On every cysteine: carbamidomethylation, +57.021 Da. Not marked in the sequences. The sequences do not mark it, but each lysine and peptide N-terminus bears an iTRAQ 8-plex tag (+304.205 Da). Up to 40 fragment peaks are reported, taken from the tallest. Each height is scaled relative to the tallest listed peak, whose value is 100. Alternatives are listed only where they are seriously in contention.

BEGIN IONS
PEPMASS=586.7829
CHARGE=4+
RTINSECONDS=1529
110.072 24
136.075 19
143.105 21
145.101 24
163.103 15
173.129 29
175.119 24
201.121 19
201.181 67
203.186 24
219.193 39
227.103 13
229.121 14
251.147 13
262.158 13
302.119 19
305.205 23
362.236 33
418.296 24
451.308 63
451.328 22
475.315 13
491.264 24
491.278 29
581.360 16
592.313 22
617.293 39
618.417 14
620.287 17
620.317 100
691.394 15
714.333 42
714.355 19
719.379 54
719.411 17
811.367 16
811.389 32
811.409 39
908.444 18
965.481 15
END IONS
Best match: GEEVISMTVEGPPPPEESR (prob. 99%)
Modified residues: only the fixed ones | Precursor error: -23.3 ppm | Matched intensity: 39% | Residues the ladder does not order: I5-E10, P15-S18
Fragment assignments: 175.119 [y1+ +R], 617.293 [y5+], 714.333 [y6+ +P], 811.389 [y7+ +P], 908.444 [y8+ +P], 965.481 [y9+ +G], 362.236 [b1+ +G], 491.278 [b2+ +E], 620.317 [b3+ +E], 719.379 [b4+ +V], 592.313 [a3+], 691.394 [a4+]

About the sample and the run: The sample was obtained from Arachis hypogaea. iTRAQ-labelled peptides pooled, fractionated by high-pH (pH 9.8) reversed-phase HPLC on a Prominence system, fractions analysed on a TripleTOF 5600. Sample conditions: run type: fraction series; material: shell; extract: high-pH reversed-phase peptide fraction; itraq channels: mixed treatment conditions. Protease: trypsin. Instrument | TripleTOF 5600.